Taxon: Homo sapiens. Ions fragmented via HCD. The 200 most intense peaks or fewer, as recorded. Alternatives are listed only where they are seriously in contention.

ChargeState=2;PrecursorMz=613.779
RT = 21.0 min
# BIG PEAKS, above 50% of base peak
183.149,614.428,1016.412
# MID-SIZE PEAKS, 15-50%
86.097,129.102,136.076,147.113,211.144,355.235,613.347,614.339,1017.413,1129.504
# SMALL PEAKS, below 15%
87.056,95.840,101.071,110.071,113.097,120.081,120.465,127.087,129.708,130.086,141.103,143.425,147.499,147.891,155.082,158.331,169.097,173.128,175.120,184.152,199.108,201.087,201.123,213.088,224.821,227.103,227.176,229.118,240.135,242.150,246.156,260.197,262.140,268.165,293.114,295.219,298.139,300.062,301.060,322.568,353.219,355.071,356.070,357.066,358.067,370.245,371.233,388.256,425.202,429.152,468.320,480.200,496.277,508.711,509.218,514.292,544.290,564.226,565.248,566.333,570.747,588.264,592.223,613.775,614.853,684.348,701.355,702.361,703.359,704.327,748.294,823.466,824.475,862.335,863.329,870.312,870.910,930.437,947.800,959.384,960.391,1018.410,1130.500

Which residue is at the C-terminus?
K = lysine.

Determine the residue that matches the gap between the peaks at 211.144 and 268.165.
Delta = 57.021; match: glycine (G) (residue mass 57.021).

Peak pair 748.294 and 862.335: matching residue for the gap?
Spacing 114.041 -> asparagine (N), residue mass 114.043.

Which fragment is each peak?
86.097 is Imm-L/I; 87.056 is Imm-N; 127.087 is int. GP-CO; 129.102 is y1-H2O; 130.086 is y1-NH3; 136.076 is Imm-Y; 147.113 is y1; 155.082 is int. GP; 183.149 is a2; 184.152 is a2 isotope; 211.144 is b2; 262.140 is y2; 268.165 is b3; 425.202 is y3; 429.152 is int. GPNC(cam); 480.200 is y7++; 508.711 is y8++; 565.248 is y9++; 588.264 is y4; 613.775 is parent++; 748.294 is y5; 862.335 is y6; 959.384 is y7; 960.391 is y7 isotope; 1016.412 is y8; 1017.413 is y8 isotope; 1018.410 is y8 2nd isotope; 1129.504 is y9; 1130.500 is y9 isotope

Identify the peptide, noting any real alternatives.
PLGPNC(cam)YYDK (prob. 0.99)

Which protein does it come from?
Protein LSM14 homolog A (LSM14A, Q8ND56), residues 356 to 365.

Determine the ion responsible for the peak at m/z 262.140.
It is y2 at m/z 262.140: the last 2 residues (DK), charge 1+.

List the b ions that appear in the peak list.
b2 and b3.